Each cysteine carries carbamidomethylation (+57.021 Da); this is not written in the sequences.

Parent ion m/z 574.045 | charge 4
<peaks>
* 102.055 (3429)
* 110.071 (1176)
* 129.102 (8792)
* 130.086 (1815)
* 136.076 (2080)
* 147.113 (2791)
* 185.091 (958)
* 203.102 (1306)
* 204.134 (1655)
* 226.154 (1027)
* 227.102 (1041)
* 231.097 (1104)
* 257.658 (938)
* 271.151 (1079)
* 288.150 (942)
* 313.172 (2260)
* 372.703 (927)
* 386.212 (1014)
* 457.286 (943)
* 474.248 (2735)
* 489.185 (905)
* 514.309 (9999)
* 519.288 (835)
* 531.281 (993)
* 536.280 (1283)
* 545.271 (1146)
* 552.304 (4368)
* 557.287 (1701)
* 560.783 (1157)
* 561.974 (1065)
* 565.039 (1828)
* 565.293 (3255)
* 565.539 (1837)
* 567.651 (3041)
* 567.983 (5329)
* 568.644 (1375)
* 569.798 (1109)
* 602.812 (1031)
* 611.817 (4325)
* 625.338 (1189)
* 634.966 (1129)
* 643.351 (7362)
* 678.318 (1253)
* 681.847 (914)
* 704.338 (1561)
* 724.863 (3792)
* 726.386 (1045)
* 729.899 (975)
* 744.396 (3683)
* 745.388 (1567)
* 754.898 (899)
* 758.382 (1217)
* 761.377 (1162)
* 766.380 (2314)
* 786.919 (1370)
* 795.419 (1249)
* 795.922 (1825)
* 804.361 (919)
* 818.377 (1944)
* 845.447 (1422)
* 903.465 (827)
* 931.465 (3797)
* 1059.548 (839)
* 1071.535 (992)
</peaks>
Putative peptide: RMSVTEGGIKYPETTEGGRPK (near certain)
PTMs: none
Elemental formula: C97H161N29O33S
Calculated mass: 2292.1532 Da
Share of listed intensity explained: 68%
Bond coverage: 13 of 20
Protein match: DNA-directed RNA polymerase II subunit RPB1 (POLR2A, P24928)
Order not shown by the fragments: R1-M2, S3-V4, T5-E6, P12-E13, G18-P20
Identified fragments: y1 at 147.113; y4 at 457.286; y5 at 514.309; y5^2 at 257.658; y6 at 643.351; y7 at 744.396; y7^2 at 372.703; y8 at 845.447; y10 at 1071.535; y10^2 at 536.280; y12^2 at 681.847; y15^2 at 795.419; b2 at 288.150; b4 at 474.248; b6 at 704.338; b8 at 818.377; b9 at 931.465; b10 at 1059.548; b11^2 at 611.817; b13^2 at 724.863; y1-H2O at 129.102; y1-NH3 at 130.086; y2-H2O at 226.154; y6-H2O at 625.338; y6-H2O^2 at 313.172; y7-H2O at 726.386; y14-NH3^2 at 758.382; b5-H2O at 557.287; b11-H2O^2 at 602.812; b14-H2O^2 at 766.380; a9 at 903.465; internal TT-H2O at 185.091; internal TT at 203.102; internal PE at 227.102; internal TE at 231.097; internal GGR at 271.151; imm. E at 102.055; imm. Y at 136.076; y15^2 13C at 795.922

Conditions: Taxonomy: Homo sapiens. Conditions of this sample: material: brain; extract: sarkosyl-insoluble fraction; clinical group: Parkinson's disease; method: label-free LC-MS/MS, Q Exactive Plus. The protein sample was treated with trypsin for digestion. Precursor fragmentation: HCD.